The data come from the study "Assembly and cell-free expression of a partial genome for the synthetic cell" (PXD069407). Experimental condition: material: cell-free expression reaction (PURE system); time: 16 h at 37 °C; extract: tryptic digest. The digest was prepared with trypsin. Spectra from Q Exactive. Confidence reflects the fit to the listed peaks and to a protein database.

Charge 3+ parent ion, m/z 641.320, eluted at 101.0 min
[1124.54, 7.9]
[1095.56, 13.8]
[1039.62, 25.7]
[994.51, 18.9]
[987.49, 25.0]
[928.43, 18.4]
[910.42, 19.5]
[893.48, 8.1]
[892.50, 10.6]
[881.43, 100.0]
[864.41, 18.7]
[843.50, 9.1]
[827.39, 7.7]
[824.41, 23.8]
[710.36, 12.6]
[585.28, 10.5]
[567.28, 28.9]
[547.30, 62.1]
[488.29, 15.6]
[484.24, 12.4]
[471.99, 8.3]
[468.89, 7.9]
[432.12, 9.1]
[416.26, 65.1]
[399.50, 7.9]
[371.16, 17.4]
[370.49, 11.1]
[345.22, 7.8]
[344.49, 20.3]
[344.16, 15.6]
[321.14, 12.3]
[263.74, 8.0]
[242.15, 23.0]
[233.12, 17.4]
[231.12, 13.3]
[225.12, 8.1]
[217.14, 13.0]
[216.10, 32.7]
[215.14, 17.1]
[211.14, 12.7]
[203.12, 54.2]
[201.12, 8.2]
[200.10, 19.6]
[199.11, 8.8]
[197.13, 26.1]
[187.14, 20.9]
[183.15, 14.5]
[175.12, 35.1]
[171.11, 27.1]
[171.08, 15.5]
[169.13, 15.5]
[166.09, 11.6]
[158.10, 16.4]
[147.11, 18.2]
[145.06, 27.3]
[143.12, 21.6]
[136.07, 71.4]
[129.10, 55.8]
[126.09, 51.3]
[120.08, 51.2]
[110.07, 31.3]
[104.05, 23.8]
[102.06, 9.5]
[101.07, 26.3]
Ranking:
1. SGAQPSGELTIGNYMGALR | almost certain, 99%
Molecular formula: C81H132N24O28S; Monoisotopic mass: 1920.9364 Da; Matched intensity: 46%; Backbone bonds with an ion: 11 of 18; From protein: Tryptophan--tRNA ligase (trpS, P67589); Protein positions: 8-26; Specificity: one end was not made by the enzyme
Ion assignments:
* 101.07 = imm Q
* 102.06 = imm E
* 104.05 = imm M
* 136.07 = imm Y
* 145.06 = b2
* 175.12 = y1
* 216.10 = b3
* 242.15 = internal GAL
* 344.16 = b4
* 371.16 = internal PSGE
* 416.26 = y4
* 484.24 = internal PSGEL
* 547.30 = y5
* 710.36 = y6
* 824.41 = y7
* 827.39 = b9
* 864.41 = y8-NH3
* 881.43 = y8
* 910.42 = b10-H2O
* 928.43 = b10
* 994.51 = y9
* 1095.56 = y10